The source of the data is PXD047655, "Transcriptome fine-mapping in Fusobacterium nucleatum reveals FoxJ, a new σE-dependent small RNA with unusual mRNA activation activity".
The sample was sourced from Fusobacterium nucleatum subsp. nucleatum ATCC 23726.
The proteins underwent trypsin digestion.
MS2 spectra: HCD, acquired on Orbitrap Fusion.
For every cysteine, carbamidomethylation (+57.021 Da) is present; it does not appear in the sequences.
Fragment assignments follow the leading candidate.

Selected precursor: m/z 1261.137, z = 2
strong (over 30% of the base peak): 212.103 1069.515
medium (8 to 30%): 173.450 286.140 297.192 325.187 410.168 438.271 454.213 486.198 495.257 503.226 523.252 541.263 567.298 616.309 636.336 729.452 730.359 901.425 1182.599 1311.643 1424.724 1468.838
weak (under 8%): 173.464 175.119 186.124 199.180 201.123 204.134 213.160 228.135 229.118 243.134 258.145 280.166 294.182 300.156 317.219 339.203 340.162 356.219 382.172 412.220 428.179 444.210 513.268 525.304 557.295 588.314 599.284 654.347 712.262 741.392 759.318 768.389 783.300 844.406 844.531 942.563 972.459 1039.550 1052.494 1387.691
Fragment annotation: 294.182 y2; 454.213 y3; 567.298 y4; 730.359 y5; 844.406 y6; 901.425 y7; 972.459 y8; 1069.515 y9; 1182.599 y10; 1311.643 y11; 1424.724 y12; 428.179 b4; 541.263 b5; 654.347 b6; 1052.494 y9-NH3; 410.168 b4-H2O; 523.252 b5-H2O; 636.336 b6-H2O; 286.140 a3; 513.268 a5; 201.123 LS internal; 212.103 PN internal; 228.135 NI internal; 243.134 IE internal; 325.187 PNI internal; 339.203 IPAG internal; 340.162 PAGN internal; 356.219 IIE internal; 412.220 SPNI internal; 438.271 PNIL internal; 444.210 LSEN internal; 503.226 PAGNY internal; 525.304 PNILS internal; 616.309 PAGNYL internal
Top candidate: ESPNILSENIIEIPAGNYLCFK 99%
Modified residues: only the fixed ones; Intensity explained: 68%; Bonds covered: 14 of 21; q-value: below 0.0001; Protein match: Transcriptional regulator, MerR family (HMPREF0397_2019, D5RFN4); Residues: 194-215; Observed mass: 2520.259 Da